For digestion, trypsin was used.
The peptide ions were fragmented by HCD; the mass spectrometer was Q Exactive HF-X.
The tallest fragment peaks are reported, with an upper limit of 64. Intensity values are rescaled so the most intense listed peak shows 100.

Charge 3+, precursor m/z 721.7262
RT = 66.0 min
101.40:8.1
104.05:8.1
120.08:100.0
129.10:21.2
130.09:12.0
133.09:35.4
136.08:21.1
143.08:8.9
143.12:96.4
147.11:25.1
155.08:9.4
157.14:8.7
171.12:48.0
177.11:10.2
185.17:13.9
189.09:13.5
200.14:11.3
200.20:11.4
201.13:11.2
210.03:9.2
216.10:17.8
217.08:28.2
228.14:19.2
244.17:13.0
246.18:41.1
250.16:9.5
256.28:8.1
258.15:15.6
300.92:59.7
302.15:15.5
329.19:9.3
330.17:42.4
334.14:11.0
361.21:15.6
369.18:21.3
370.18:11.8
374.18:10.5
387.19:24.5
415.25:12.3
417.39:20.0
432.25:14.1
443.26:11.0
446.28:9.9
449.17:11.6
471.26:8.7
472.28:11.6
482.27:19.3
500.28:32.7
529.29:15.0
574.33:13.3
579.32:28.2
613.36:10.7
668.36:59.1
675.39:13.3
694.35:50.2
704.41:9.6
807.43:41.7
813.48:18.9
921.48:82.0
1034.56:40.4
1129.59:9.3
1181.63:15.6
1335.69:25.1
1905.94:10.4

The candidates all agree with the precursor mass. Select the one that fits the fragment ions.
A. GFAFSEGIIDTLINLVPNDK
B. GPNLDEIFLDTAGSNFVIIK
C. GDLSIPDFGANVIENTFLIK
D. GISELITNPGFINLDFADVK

D (GISELITNPGFINLDFADVK).

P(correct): 99%
What each peak is: {"imm(F)": 120.08, "a2": 143.12, "y8": 921.48, "y12++": 668.36, "y6": 694.35, "b2": 171.12, "int. ISE": 330.17, "y7": 807.43, "y2": 246.18, "y9": 1034.56, "b5": 500.28, "int. SE": 217.08, "y5": 579.32, "y1": 147.11, "y12": 1335.69, "b4": 387.19, "b4-H2O": 369.18, "y1-H2O": 129.10, "b5-H2O": 482.27, "int. IN": 228.14, "int. TN": 216.10, "y3": 361.21, "b3": 258.15, "y10": 1181.63, "int. PGF": 302.15, "int. PGFIN": 529.29, "y4": 432.25, "int. SE-CO": 189.09, "y1-NH3": 130.09, "int. TNPG": 370.18, "a5": 472.28, "int. DFAD": 449.17, "int. IN-CO": 200.14, "int. IS": 201.13, "int. ISEL": 443.26, "int. DFA": 334.14, "b6": 613.36, "int. PG": 155.08, "int. ITN": 329.19, "b11": 1129.59}